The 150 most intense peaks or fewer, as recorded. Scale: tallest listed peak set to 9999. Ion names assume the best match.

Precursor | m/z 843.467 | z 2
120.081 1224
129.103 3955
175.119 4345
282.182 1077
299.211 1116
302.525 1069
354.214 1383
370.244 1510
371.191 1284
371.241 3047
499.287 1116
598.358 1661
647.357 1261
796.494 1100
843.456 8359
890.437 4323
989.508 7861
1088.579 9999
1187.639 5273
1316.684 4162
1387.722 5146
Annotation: 120.081 -> F immonium | 175.119 -> y1 | 282.182 -> b3-NH3 | 299.211 -> b3 | 354.214 -> y3-NH3 | 370.244 -> b4 | 371.191 -> int(GLAE) | 371.241 -> y3 | 499.287 -> b5 | 598.358 -> b6 | 647.357 -> y5 | 796.494 -> b8 | 890.437 -> y7 | 989.508 -> y8 | 1088.579 -> y9 | 1187.639 -> y10 | 1316.684 -> y11 | 1387.722 -> y12
Ranked matches:
1) KGLAEVVVNEFEPVR (prob. 99%)
Modifications: none
Formula: C76H124N20O23
Theoretical neutral mass: 1684.9148 Da
Share of listed intensity explained: 81%
Bonds covered: 9 of 14
Precursor neutral mass: 1684.919 Da

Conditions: In terms of species, the sample is from Microbacterium sp. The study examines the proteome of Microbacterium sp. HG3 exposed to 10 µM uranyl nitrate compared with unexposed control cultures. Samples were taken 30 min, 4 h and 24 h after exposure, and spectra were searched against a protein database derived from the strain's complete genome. Recorded for this sample: strain: HG3. enzyme=trypsin. Instrument: Q Exactive HF.